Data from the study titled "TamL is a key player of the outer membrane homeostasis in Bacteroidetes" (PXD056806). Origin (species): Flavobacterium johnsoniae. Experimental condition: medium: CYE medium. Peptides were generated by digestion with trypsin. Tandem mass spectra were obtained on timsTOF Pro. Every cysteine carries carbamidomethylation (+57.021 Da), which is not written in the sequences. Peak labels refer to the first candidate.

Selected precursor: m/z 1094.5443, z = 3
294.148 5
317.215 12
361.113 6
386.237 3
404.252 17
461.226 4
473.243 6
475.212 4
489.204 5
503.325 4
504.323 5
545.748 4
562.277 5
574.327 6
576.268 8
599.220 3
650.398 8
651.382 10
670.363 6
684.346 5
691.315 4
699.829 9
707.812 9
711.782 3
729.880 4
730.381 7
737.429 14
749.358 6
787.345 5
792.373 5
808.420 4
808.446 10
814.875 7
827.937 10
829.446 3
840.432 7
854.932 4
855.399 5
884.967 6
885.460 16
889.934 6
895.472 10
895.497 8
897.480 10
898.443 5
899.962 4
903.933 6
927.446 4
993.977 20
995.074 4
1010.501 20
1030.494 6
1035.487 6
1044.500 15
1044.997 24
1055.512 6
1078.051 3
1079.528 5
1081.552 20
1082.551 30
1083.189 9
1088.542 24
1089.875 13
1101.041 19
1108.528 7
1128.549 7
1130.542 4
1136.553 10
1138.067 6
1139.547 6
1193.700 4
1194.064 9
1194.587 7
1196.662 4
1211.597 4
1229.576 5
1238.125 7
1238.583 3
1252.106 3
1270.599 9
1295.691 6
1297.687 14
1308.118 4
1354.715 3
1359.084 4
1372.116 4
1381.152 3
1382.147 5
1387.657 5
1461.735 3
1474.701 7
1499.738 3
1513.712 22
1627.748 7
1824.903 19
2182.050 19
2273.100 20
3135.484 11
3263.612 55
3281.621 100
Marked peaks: 317.22 y3 +GLK; 404.25 y4 +S; 503.33 y5 +V; 650.40 y6 +F; 737.43 y7 +S; 808.45 y8 +A; 895.50 y9 +S; 1010.50 y10 +D; 1081.55 y11 +A; 1295.69 y13 +TL; 729.88 y14++ +Y; 827.94 y16++ +PV; 884.97 y17++ +N; 361.11 b3 +DMN; 1139.55 b11; 1270.60 b12 +M; 1513.71 b15 +SGV; 1627.75 b16 +N; 993.98 b19++ +PVY; 1044.50 b20++ +T; 1101.04 b21++ +L; 1136.55 b22++ +A; 1194.06 b23++ +D; 3135.48 b31; 386.24 y4-H2O; 903.93 b18-NH3++; 1035.49 b20-H2O++; 1308.12 b26-NH3++; 1381.15 b27-H2O++; 1474.70 b29-NH3++; 1088.54 prec-H2O+++; 3281.62 prec; 574.33 PVYTL internal; 1045.00 b20++ isotope
Interpretation: DMNAGSVHTLIMSGVNPVYTLADSASFVSGLK
Estimated confidence: confident, 99%
Modified residues: none; Precursor error: +0.1 ppm; Intensity explained: 48%; Backbone bonds with an ion: 18 of 31; Source protein: Quinol:cytochrome c oxidoreductase iron-sulfur protein (SAMN05444388_101280, A0A1M5G6W1)